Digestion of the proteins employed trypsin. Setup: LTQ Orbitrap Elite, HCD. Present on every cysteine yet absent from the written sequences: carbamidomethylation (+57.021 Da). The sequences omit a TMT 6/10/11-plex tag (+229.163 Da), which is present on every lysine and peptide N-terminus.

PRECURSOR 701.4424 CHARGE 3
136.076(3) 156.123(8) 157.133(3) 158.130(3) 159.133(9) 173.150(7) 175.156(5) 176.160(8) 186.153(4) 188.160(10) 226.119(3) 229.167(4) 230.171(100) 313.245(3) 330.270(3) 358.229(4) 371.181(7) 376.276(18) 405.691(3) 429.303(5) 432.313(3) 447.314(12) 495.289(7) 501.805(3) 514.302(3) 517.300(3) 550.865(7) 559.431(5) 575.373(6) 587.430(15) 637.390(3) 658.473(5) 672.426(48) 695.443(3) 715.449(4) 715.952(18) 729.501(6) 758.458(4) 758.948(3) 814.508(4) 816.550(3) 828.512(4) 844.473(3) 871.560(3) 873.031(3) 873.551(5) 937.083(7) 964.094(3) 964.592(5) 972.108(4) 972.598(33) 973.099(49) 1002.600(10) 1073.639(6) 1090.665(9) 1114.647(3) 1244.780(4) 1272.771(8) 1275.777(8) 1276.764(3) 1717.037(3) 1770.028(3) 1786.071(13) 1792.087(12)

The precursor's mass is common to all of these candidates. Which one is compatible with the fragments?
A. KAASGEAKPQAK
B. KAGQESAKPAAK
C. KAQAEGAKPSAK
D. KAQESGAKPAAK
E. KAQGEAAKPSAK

Candidate A.

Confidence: very high, 99%
Labelled peaks: 230.171 is intact tag; 376.276 is y1; 429.303 is y2-H2O; 447.314 is y2; 501.805 is b6(2+); 550.865 is y6(2+); 559.431 is a1; 575.373 is y3; 587.430 is b1; 658.473 is b2; 672.426 is y4; 695.443 is prec-H2O(3+); 715.952 is b8(2+); 729.501 is b3; 758.458 is y11(2+); 828.512 is b10(2+); 873.551 is b5; 1002.600 is b6; 1073.639 is b7